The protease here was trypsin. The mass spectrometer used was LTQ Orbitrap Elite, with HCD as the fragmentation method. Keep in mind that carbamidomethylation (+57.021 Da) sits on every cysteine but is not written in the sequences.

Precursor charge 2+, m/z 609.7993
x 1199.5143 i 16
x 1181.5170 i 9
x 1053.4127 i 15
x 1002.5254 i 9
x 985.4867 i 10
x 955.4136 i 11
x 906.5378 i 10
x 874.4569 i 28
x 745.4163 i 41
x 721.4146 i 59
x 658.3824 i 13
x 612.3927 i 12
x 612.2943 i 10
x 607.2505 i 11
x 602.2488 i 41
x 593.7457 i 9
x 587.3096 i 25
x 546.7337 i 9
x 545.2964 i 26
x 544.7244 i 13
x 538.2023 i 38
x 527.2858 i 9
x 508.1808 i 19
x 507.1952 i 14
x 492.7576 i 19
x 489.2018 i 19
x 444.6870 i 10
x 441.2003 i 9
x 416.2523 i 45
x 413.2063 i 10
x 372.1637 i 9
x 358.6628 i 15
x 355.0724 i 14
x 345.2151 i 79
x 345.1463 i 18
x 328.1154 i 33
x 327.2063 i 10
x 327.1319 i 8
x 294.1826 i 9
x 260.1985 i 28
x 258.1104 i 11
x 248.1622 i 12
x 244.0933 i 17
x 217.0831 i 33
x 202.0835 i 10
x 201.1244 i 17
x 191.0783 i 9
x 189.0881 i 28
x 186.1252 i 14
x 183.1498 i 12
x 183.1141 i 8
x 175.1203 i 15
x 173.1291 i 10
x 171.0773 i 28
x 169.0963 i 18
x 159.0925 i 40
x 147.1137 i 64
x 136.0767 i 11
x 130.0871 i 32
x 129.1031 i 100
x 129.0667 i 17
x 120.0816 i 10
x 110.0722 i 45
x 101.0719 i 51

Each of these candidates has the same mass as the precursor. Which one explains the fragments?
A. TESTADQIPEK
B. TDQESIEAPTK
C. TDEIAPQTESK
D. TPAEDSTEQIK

Candidate B: TDQESIEAPTK.

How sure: almost certain
Fragment annotation: Imm-Q = 101.0719 | y1-H2O = 129.1031 | y1-NH3 = 130.0871 | y1 = 147.1137 | a2 = 189.0881 | b2 = 217.0831 | y2 = 248.1622 | b3-H2O = 327.1319 | y3-H2O = 327.2063 | b3-NH3 = 328.1154 | b3 = 345.1463 | y3 = 345.2151 | y4 = 416.2523 | y9-H2O++ = 492.7576 | y5-H2O = 527.2858 | y5 = 545.2964 | y6 = 658.3824 | y7 = 745.4163 | y8 = 874.4569 | y9-NH3 = 985.4867 | y9 = 1002.5254